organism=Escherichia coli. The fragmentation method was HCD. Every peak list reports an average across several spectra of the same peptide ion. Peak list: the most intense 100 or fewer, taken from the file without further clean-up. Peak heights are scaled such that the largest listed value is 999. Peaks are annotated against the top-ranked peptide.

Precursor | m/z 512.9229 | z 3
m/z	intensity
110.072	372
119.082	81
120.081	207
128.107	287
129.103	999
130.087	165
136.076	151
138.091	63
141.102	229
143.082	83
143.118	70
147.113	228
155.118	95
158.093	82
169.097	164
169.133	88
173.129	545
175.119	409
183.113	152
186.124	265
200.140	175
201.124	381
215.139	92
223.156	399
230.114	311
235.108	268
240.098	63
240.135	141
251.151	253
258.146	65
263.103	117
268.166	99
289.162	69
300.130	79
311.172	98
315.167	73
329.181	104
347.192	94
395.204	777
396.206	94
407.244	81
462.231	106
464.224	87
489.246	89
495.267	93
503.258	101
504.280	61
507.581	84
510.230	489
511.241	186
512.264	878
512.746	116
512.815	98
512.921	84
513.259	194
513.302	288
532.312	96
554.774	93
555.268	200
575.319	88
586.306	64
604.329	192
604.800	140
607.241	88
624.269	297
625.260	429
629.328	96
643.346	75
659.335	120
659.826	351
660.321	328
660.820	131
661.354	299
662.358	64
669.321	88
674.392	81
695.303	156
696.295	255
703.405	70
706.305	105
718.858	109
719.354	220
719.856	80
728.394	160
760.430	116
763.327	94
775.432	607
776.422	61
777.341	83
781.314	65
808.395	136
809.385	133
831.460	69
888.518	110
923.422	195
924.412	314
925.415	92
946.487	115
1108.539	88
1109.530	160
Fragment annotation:
120.08 → immonium F
129.10 → y1-H2O
130.09 → y1-NH3
147.11 → y1
183.11 → b2-NH3
200.14 → b2
258.15 → y2-H2O
315.17 → b3
329.18 → y3-H2O
347.19 → y3
462.23 → b4
489.25 → y12+++
512.92 → precursor+++
532.31 → y4
643.35 → y5-H2O
661.35 → y5
662.36 → y5 M+1
669.32 → y11++
706.31 → b6
760.43 → y6
777.34 → b7
831.46 → y7
946.49 → y8
Peptide call: AKDFEDAVEK(+57.02)AEK [90%]; else AKDFEDAVE(+57.02)KAEK [5%]
PTMs: carbamidomethylation on K10 | Chemical formula: C66H105N17O25 | Explained intensity: 20% | Protein's organism: Escherichia coli | Order not fixed by the main ion series: A11-E12